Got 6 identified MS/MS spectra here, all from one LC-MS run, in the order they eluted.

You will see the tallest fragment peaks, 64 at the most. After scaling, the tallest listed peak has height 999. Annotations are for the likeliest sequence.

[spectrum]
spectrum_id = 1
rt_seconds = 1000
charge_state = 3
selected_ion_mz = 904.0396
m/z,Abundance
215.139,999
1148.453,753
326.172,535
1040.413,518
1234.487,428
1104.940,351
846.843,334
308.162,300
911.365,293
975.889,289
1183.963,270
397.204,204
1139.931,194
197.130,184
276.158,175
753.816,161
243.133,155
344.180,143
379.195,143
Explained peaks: 276.158 (y2 +EK); 753.816 (y13++); 846.843 (y15++ +GE); 911.365 (y16++ +E); 975.889 (y17++ +E); 1040.413 (y18++ +E); 1104.940 (y19++ +E); 1148.453 (y20++ +S); 1183.963 (y21++ +A); 1234.487 (y22++ +T); 243.133 (b2 +EI); 344.180 (b3 +T); 1139.931 (y20-NH3++); 326.172 (b3-H2O); 397.204 (b4-H2O); 215.139 (a2)
Peptide call: EITASEEEEGEGEGEREGEEEEEK
Estimated confidence: 90%
Mods: none
Intensity explained: 90%
Cleavages seen: 10 of 23
Precursor neutral mass: 2709.097 Da

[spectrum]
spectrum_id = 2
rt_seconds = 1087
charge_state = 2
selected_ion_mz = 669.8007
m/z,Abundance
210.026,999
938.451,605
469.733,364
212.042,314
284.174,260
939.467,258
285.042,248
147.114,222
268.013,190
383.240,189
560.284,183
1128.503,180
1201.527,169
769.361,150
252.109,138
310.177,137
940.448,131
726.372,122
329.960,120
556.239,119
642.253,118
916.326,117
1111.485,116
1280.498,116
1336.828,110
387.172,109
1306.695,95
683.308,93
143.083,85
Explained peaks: 147.114 (y1 +K); 310.177 (y2 +Y); 1201.527 (y9); 252.109 (b2 +HN); 642.253 (b5 +FEN); 916.326 (b7 +NC[Carbamidomethyl])
Peptide call: HNFENNC[Carbamidomethyl]IYK
Estimated confidence: 90%
Mods: carbamidomethylation on C7
Intensity explained: 15%
Cleavages seen: 6 of 9
Precursor neutral mass: 1337.587 Da

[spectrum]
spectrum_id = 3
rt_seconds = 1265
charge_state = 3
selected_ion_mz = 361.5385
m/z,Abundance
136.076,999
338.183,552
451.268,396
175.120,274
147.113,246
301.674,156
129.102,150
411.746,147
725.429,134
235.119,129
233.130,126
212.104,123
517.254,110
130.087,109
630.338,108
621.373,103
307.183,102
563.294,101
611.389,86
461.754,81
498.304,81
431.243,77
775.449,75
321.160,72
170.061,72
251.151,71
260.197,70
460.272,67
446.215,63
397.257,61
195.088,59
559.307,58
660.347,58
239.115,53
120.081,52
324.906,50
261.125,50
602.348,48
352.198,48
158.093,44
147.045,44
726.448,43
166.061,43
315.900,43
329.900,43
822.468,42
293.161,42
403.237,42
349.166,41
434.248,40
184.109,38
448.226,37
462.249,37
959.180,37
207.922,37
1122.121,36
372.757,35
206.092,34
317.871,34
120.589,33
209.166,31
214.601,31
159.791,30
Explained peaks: 147.113 (y1 +K); 260.197 (y2 +I); 397.257 (y3 +H); 498.304 (y4 +T); 611.389 (y5 +L); 725.429 (y6 +N); 411.746 (y7++ +P); 460.272 (y8++ +P); 307.183 (y8+++); 261.125 (b2 +YP); 129.102 (y1-H2O); 130.087 (y1-NH3); 403.237 (y7-NH3++); 451.268 (y8-H2O++); 233.130 (a2); 184.109 (internal PN-CO); 212.104 (internal PN); 239.115 (internal TH); 251.151 (internal HI); 352.198 (internal LTH); 563.294 (internal PNLTH); 660.347 (internal PPNLTH); 136.076 (Y immonium)
Peptide call: YPPNLTHIK
Estimated confidence: 99%
Mods: none
Intensity explained: 53%
Cleavages seen: 8 of 8
Precursor neutral mass: 1081.594 Da

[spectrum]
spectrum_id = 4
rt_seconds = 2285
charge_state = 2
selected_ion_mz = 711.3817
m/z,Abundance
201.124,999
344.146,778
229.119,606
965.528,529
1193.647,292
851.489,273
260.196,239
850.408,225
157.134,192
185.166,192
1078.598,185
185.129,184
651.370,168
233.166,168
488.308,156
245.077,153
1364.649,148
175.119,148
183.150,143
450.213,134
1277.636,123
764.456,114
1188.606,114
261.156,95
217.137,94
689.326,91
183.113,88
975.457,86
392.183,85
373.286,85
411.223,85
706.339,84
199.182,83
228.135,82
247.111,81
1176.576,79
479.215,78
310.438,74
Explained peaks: 260.196 (y2 +LK); 373.286 (y3 +I); 488.308 (y4 +D); 651.370 (y5 +Y); 764.456 (y6 +L); 851.489 (y7 +S); 965.528 (y8 +N); 1078.598 (y9 +I); 1193.647 (y10 +D); 229.119 (b2 +VE); 344.146 (b3 +D); 201.124 (a2); 228.135 (internal IN); 245.077 (internal ED); 392.183 (internal LYD); 479.215 (internal SLYD)
Peptide call: VEDINSLYDILK
Estimated confidence: 99%
Mods: none
Intensity explained: 64%
Cleavages seen: 9 of 11
Precursor neutral mass: 1420.749 Da

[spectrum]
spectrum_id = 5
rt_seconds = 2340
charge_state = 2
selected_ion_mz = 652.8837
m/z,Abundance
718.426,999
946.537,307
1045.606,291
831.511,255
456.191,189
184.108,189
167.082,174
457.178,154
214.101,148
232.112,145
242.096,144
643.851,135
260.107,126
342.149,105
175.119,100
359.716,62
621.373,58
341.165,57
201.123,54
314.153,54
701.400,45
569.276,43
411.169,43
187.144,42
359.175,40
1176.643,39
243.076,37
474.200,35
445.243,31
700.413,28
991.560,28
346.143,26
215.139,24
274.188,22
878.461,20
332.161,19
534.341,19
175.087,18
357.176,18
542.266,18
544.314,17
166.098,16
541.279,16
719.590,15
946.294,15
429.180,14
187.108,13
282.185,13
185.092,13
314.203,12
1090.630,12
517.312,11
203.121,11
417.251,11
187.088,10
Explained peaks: 175.119 (y1 +R); 878.461 (y7); 991.560 (y8 +I); 1090.630 (y9 +V); 215.139 (b2 +TL); 314.203 (b3 +V); 946.537 (b8); 187.144 (a2)
Peptide call: TLVINLEYALR
Estimated confidence: 90%
Mods: none
Intensity explained: 12%
Cleavages seen: 5 of 10
Precursor neutral mass: 1303.753 Da
Likely co-fragmented peptide: QMVDIPSFLVR/2 at m/z 652.86, with 260.107 (b2); 274.188 (y2); 359.175 (b3); 474.200 (b4); 534.341 (y4); 621.373 (y5); 718.426 (y6); 831.511 (y7); 1045.606 (y9); 1176.643 (y10)

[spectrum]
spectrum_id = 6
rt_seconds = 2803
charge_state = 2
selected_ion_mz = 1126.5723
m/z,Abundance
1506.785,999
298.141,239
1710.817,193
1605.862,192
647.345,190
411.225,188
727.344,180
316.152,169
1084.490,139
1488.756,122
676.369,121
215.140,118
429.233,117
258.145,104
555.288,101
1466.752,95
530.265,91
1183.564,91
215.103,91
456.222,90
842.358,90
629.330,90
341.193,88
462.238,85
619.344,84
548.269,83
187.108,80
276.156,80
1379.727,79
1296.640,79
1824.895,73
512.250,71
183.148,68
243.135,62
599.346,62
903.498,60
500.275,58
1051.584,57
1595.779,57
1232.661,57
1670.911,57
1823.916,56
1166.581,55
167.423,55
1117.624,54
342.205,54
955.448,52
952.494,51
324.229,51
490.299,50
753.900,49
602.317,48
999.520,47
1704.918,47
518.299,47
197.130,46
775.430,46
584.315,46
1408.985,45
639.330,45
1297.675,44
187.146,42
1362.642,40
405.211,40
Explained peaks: 276.156 (y2 +EK); 462.238 (y3 +W); 676.369 (y5 +TL); 775.430 (y6 +V); 903.498 (y7 +Q); 1117.624 (y9 +TI); 1232.661 (y10 +D); 1379.727 (y11 +F); 1466.752 (y12 +S); 1595.779 (y13 +E); 1710.817 (y14 +D); 1823.916 (y15 +I); 215.103 (b2 +DV); 316.152 (b3 +T); 429.233 (b4 +L); 258.145 (y2-H2O); 298.141 (b3-H2O); 411.225 (b4-H2O); 639.330 (b6-H2O); 187.108 (a2); 342.205 (internal LID); 530.265 (internal TLWE)
Peptide call: DVTLIDESFDTIQVTLWEK
Estimated confidence: 99%
Mods: none
Intensity explained: 35%
Cleavages seen: 14 of 18
Precursor neutral mass: 2251.130 Da

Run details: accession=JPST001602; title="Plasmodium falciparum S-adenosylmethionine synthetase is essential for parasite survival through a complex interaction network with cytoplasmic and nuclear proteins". The study characterises S-adenosylmethionine synthetase (PfSAMS) of Plasmodium falciparum with a conditional knockdown and proximity-dependent biotin identification (BioID). Parasite lines expressing PfSAMS fused to GFP-BirA were biotin-labelled, and biotinylated proteins from schizonts or gametocytes were enriched on streptavidin and compared with controls to define the PfSAMS interaction network. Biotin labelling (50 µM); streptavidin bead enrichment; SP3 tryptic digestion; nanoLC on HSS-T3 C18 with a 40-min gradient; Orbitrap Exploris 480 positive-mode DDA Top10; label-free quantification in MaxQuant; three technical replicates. Digested with trypsin. Fragment ions were generated by HCD.